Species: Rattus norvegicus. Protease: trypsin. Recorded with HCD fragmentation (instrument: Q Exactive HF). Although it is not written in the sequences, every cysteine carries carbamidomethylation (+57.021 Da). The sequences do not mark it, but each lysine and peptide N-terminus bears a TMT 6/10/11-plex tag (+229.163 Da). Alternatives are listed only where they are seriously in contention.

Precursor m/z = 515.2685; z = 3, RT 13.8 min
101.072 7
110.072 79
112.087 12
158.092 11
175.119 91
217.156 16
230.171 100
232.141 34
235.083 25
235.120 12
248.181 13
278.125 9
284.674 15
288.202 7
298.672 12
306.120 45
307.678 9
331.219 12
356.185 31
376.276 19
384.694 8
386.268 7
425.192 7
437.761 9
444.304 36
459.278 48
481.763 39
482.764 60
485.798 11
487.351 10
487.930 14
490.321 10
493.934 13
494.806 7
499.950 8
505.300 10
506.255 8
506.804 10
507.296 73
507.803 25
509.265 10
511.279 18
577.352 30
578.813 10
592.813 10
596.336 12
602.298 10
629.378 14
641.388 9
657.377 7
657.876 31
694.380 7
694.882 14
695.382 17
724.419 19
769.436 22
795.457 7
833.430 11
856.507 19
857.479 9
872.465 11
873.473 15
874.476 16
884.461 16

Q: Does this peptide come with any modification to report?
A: Yes. Mods: deamidation on N4 and oxidation on M6.

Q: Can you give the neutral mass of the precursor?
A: Subtract 1.00728 from the m/z and multiply the result by 3: 1542.784 Da.

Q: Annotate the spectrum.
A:
- 101.072: imm. Q
- 110.072: imm. H
- 112.087: imm. R-NH3
- 158.092: y1-NH3
- 175.119: y1
- 230.171: intact tag
- 288.202: y2
- 298.672: b3²⁺
- 331.219: b1
- 356.185: b4²⁺
- 384.694: b5²⁺
- 459.278: b2
- 493.934: p-CH4SO³⁺
- 509.265: p-H2O³⁺
- 596.336: b3
- 629.378: y5
- 769.436: y7-CH4SO
- 833.430: y7
- 884.461: y8-CH4SO

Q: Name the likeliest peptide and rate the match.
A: TQHN[Deamidated]GM[Oxidation]NNIIR (prob. 99%)